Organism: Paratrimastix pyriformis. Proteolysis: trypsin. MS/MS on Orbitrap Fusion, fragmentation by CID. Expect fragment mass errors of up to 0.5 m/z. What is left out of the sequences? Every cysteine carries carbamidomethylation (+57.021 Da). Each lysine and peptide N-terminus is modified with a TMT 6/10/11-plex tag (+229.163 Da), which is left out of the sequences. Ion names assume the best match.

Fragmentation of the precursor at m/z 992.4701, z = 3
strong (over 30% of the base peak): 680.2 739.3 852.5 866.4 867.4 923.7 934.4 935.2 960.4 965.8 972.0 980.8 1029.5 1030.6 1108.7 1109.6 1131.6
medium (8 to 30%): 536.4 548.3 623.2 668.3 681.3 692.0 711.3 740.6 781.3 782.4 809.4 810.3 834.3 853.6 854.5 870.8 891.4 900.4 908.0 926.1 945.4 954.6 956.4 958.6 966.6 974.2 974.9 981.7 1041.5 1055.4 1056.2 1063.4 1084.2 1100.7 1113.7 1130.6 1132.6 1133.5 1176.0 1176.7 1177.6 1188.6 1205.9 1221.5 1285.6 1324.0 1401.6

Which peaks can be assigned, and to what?
m/z 536.4: y4+
m/z 623.2: y5+
m/z 680.2: y6+
m/z 809.4: y7+
m/z 866.4: y8+
m/z 1029.5: y9+
m/z 1176.7: y10+
m/z 934.4: y16++
m/z 668.3: b4+
m/z 739.3: b5+
m/z 852.5: b6+
m/z 923.7: b7+
m/z 1108.7: b9+
m/z 900.4: b15++
m/z 974.2: b16++
m/z 1055.4: b17++
m/z 1084.2: b18++
m/z 1188.6: b10-NH3+
m/z 891.4: b15-H2O++
m/z 711.3: b12++ or a5+
m/z 681.3: y6+ isotope
m/z 853.6: b6+ isotope
m/z 867.4: y8+ isotope
m/z 1109.6: b9+ isotope

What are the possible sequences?
AFYGALAANPDTCAM[Oxidation]FYGEGSFLTR, 0.99